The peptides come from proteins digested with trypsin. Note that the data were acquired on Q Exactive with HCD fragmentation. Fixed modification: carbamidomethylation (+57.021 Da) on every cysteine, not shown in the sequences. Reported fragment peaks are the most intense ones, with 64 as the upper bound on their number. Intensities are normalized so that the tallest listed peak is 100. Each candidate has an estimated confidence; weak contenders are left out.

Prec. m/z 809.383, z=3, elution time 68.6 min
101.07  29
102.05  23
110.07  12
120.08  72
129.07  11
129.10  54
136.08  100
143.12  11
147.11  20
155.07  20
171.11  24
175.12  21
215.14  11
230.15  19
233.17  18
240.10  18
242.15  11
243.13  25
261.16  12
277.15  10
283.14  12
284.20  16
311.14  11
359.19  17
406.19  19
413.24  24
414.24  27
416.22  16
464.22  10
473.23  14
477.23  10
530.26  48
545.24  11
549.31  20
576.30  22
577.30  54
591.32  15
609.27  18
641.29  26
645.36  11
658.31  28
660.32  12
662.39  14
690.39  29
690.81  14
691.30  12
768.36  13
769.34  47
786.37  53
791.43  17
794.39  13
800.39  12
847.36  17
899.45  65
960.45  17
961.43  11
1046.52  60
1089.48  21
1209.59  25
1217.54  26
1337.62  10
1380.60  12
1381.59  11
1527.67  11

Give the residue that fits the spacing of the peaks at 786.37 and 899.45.
The residue mass of leucine or isoleucine (L/I) is 113.08, which matches the gap of 113.08.

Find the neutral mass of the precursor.
It is 2425.127 Da, since (m/z − 1.00728) × 3 gives that value.

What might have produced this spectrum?
TKIDCDNLEQYFIQQGGGPDK, very high, 99%

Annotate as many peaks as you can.
Imm-Q = 101.07 | Imm-E = 102.05 | Imm-F = 120.08 | y1-H2O = 129.10 | Imm-Y = 136.08 | y1 = 147.11 | int(LE-CO) = 215.14 | b2 = 230.15 | int(FI-CO) = 233.17 | int(IQ) = 242.15 | int(LE) = 243.13 | int(FI) = 261.16 | int(YF-CO) = 283.14 | int(YF) = 311.14 | y3 = 359.19 | y4 = 416.22 | y5 = 473.23 | y6 = 530.26 | b9²⁺ = 545.24 | b10²⁺ = 609.27 | y7-NH3 = 641.29 | y7 = 658.31 | y12-H2O²⁺ = 660.32 | b11²⁺ = 690.81 | y8-H2O = 768.36 | y8-NH3 = 769.34 | y8 = 786.37 | b7 = 847.36 | y9 = 899.45 | b8 = 960.45 | y10 = 1046.52 | b9 = 1089.48 | y11 = 1209.59 | b10 = 1217.54 | b11 = 1380.60 | b12 = 1527.67

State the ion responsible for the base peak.
Ion: Imm-Y. m/z: 136.08. Corresponds to the immonium ion of tyrosine.